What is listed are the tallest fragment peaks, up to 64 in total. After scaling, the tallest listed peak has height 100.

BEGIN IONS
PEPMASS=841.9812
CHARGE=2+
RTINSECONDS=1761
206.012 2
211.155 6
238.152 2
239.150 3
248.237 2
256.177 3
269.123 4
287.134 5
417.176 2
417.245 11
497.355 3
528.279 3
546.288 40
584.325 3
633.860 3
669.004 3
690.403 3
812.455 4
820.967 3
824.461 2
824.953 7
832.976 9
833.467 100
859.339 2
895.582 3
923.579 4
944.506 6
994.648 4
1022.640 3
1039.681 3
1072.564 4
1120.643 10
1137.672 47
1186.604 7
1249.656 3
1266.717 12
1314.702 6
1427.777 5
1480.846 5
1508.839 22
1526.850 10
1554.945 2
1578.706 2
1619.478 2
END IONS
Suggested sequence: RVLKNQAIVDEIER
Conf.: 0.99
Next best: nothing close
Mods: none; Chemical formula: C72H127N23O23; Theoretical neutral mass: 1681.9475 Da; Mass error: +0.2 ppm; Intensity explained: 86%; Bond coverage: 12 of 13; From protein: ATP synthase subunit d, mitochondrial (CTHT_0014470, G0S1Q8); Protein positions: 60-73; Taxon: Chaetomium thermophilum; Neutral mass: 1681.948 Da; Order taken from the database: A7-I8
Peak labels:
833.467 precursor-NH3++
1137.672 b10
546.288 y4
1508.839 b13
1266.717 b11
417.245 y3
1120.643 b10-NH3
1526.850 y13
832.976 precursor-H2O++
1186.604 y10
944.506 y8
1314.702 y11
1427.777 y12
1480.846 a13
287.134 y2-NH3
923.579 b8
1072.564 y9
994.648 a9
1022.640 b9
239.150 b2-NH3
633.860 b11++
895.582 a8
528.279 y4-H2O
690.403 b12++
497.355 b4
256.177 b2

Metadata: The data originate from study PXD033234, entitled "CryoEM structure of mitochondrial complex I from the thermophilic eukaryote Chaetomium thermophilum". Derived from Thermochaetoides thermophila. Sample details: material: purified mitochondrial complex I. Digestion protease: trypsin. The instrument was Orbitrap Fusion Lumos, and the fragmentation method was HCD.